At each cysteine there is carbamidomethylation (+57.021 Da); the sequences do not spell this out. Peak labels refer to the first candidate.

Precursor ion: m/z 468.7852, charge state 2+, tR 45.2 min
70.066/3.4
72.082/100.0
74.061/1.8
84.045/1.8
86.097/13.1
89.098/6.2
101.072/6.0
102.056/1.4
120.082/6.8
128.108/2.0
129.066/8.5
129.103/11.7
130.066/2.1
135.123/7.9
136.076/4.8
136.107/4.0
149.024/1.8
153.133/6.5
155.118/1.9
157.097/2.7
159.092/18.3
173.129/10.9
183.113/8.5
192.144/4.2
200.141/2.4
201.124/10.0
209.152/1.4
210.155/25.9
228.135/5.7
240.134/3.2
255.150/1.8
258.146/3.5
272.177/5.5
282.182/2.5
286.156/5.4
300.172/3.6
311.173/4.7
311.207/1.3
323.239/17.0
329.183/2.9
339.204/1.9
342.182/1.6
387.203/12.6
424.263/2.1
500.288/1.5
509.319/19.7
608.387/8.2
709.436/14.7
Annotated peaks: 72.082 imm(V), 74.061 imm(T), 86.097 imm(L/I), 101.072 a2, 129.066 b2, 129.103 int(GV-CO), 135.123 y1-H2O, 136.107 y1-NH3, 153.133 y1, 157.097 int(GV), 159.092 imm(W), 173.129 int(VT-CO), 183.113 int(VT-H2O), 192.144 y2-H2O, 200.141 a3, 201.124 int(VT), 210.155 y2, 228.135 b3, 240.134 int(GVT-H2O), 258.146 int(GVT), 272.177 int(WL-CO), 286.156 int(VW), 300.172 int(WL), 311.173 b4-H2O, 323.239 y3, 329.183 b4, 387.203 int(TVW), 424.263 y8-H2O++, 500.288 int(TVWL), 509.319 y4, 608.387 y5, 709.436 y6
Possible identities:
1. AGVTVWLGK(+6.02) (secure)
PTMs: a heavy SILAC label on K9
Intensity explained: 89%
Backbone bonds with an ion: 7 of 8
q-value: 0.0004
Observed mass: 935.556 Da
Order not fixed by the main ion series: A1-G2

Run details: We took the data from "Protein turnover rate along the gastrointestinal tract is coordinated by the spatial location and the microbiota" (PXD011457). The biological material was derived from Mus musculus. The study measures protein turnover and expression of intestinal epithelial cell proteins in mice by in vivo stable isotope labelling over time. Five intestinal segments are compared, and germ-free mice are compared with conventionally raised mice. Digestion of the proteins employed trypsin. Fragmentation technique: HCD.